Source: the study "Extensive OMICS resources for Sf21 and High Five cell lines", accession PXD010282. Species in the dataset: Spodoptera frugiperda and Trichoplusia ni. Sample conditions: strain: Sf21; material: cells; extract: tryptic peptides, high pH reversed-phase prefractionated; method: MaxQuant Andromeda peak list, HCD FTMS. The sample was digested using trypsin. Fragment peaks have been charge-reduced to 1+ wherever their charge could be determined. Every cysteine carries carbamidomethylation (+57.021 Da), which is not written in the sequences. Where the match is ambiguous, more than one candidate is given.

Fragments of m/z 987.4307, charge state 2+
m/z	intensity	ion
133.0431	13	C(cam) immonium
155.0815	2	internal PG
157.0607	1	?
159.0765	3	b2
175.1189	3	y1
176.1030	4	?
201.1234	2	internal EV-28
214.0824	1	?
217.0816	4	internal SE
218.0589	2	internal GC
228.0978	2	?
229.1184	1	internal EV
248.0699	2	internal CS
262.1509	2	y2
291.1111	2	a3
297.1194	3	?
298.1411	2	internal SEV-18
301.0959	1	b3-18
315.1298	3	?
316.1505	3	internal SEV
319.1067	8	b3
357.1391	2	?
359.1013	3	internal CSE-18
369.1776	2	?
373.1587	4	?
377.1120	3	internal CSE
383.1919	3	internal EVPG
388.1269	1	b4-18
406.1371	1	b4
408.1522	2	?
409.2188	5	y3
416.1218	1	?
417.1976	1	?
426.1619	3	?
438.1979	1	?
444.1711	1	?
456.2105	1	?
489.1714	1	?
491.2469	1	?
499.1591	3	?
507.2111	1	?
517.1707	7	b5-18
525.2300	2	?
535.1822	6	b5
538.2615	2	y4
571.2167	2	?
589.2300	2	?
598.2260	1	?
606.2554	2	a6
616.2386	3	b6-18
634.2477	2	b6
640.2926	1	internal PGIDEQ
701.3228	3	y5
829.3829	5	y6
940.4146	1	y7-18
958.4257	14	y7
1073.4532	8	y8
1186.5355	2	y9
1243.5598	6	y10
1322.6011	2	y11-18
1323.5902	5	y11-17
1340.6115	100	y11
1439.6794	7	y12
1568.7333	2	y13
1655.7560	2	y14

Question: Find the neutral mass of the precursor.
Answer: It is 1972.847 Da, since (m/z − 1.00728) × 2 gives that value.

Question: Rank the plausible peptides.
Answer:
#1 TGCSEVPGIDEQYEFSR	0.99